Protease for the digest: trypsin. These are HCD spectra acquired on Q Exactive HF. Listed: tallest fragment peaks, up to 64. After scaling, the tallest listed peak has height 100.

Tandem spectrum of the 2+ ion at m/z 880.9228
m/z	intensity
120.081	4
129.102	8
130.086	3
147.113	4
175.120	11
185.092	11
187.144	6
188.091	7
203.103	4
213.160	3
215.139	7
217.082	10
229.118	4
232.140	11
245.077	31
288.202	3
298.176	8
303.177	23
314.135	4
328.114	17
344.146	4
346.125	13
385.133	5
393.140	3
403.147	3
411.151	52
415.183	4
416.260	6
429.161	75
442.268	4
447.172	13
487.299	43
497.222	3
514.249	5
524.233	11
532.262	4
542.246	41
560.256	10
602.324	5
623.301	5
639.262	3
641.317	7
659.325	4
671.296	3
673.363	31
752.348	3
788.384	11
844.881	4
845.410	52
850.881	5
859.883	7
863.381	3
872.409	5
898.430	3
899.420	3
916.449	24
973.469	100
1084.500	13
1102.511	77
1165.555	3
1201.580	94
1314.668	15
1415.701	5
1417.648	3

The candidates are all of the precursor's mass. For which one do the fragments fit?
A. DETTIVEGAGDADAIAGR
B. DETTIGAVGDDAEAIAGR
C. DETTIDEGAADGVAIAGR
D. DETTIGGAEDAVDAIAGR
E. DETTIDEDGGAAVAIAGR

Candidate A: DETTIVEGAGDADAIAGR.

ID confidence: 99%
Identified fragments: 973.469: y_11, 1201.580: y_13, 1102.511: y_12, 429.161: b_4-H2O, 845.410: y_9, 487.299: y_5, 542.246: b_5-H2O, 673.363: y_7, 245.077: b_2, 916.449: y_10, 303.177: y_3, 328.114: b_3-H2O, 1314.668: y_14, 346.125: b_3, 1084.500: y_12-H2O, 447.172: b_4, 175.120: y_1, 232.140: y_2, 788.384: y_8, 185.092: int(TT-H2O), 560.256: b_5, 217.082: a_2, 215.139: int(TI), 641.317: b_6-H2O, 416.260: y_4, 187.144: int(TI-CO), 602.324: y_6, 1415.701: y_15, 872.409: precursor-NH3++, 532.262: a_5, 659.325: b_6, 203.103: int(TT), 229.118: int(VE), 899.420: y_10-NH3, 213.160: int(IV)